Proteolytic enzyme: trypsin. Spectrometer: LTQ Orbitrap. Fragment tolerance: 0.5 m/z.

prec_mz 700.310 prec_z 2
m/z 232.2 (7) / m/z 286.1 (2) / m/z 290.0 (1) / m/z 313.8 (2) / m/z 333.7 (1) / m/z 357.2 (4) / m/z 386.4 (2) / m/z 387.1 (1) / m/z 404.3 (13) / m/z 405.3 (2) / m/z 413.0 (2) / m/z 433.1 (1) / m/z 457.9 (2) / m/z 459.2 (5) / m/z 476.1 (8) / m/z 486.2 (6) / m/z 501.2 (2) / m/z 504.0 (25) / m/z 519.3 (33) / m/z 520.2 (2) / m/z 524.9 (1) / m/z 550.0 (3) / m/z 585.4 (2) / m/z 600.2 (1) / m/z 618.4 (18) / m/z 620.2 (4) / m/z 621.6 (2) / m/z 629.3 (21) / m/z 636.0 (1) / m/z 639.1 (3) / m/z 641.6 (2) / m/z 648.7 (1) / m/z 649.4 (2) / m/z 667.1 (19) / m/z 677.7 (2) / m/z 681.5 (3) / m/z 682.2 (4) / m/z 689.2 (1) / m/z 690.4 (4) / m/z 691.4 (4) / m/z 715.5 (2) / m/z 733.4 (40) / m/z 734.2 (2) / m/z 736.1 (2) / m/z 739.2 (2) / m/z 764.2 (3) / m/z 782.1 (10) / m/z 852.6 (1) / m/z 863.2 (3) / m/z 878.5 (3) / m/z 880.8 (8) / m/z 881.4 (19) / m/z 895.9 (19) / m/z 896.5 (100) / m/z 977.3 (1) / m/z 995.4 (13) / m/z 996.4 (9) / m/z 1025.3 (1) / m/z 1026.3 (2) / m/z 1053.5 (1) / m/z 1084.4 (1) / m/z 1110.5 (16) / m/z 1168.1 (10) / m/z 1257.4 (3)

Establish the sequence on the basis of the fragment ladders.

In neutral form, the 2+ precursor at m/z 700.310 has a mass of 1398.605 Da.

y series, read from the C-terminus, beginning at water plus a proton (19.018):
y2 232.2: +213.2 = maybe G + R, or N + V; order not shown
y4 404.3: +172.1 = maybe A + T, or D + G; order not shown
y5 519.3: +115.0 = D
y6 618.4: +99.1 = V
y7 733.4: +115.0 = D
y8 896.5: +163.1 = Y
y9 995.4: +98.9 = V
y10 1110.5: +115.1 = D
y11 1257.4: +146.9 = F
Remaining mass between the last y ion and MH+: 142.2 = tentatively A + A

Starting from a proton (1.007), the b series reads from the N-terminus:
b ion 504.0: +503.0 = a gap of unknown composition
b ion 667.1: +163.1 = Y
b ion 782.1: +115.0 = D
b ion 881.4: +99.3 = V

Partial sequence: (142.2 Da)FDVYDVD(172.1 Da)(213.2 Da).

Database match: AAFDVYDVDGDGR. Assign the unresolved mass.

AA weighs 142.074, for the gap of 142.2.
GD weighs 172.048, for the gap of 172.1.
GR weighs 213.123, for the gap of 213.2.
Whole peptide: calculated 1398.605 Da, measured 1398.605.

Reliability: 99%
Peak identities: 232.2 y2+; 404.3 y4+; 476.1 a5+; 486.2 b5-H2O+; 504.0 b5+; 519.3 y5+; 520.2 y5+ 13C; 618.4 y6+; 620.2 y11-H2O++; 629.3 y11++; 667.1 b6+; 715.5 y7-H2O+; 733.4 y7+; 764.2 b7-H2O+; 782.1 b7+; 863.2 b8-H2O+; 878.5 y8-H2O+; 881.4 b8+; 896.5 y8+; 995.4 y9+; 1110.5 y10+; 1257.4 y11+